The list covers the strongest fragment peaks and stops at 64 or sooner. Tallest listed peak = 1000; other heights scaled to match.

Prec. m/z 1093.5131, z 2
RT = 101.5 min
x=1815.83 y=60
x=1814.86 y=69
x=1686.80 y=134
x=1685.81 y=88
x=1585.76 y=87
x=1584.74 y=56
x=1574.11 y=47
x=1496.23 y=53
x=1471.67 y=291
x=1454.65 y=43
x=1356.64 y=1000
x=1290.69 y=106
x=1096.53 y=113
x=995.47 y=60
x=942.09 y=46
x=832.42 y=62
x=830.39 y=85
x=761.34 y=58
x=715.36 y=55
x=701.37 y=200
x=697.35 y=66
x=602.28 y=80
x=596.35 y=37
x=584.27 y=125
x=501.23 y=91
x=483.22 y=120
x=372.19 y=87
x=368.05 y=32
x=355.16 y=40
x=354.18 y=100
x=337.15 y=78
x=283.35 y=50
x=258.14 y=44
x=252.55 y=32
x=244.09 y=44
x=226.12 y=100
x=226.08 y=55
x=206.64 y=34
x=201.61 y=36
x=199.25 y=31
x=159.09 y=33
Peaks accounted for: 226.08 is b2-H2O | 226.12 is int AGP | 244.09 is b2 | 258.14 is int KE | 354.18 is b3-H2O | 355.16 is b3-NH3 | 372.19 is b3 | 483.22 is b4-H2O | 501.23 is b4 | 584.27 is b5-H2O | 602.28 is b5 | 697.35 is b6-H2O | 701.37 is y7 | 715.36 is b6 | 830.39 is b7 | 832.42 is y8 | 995.47 is y9 | 1096.53 is y10 | 1356.64 is y12 | 1454.65 is y13-NH3 | 1471.67 is y13 | 1584.74 is y14 | 1585.76 is y14 iso1 | 1685.81 is y15 | 1814.86 is y16
Likeliest peptide: ENKETIDPYTYMPFGAGPR (0.99)
Formula: C98H144N24O31S; Calculated mass: 2185.0150 Da; Intensity explained: 78%; Cleavages seen: 10 of 18; Order not fixed by the main ion series: E1-N2, P8-Y9, P13-R19

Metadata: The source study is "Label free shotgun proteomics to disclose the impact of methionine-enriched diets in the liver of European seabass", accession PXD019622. Taxon: Dicentrarchus labrax. The sample: material: liver; time: 85 days of feeding. Digestion of the proteins employed trypsin. Mass spectrometer: Q Exactive.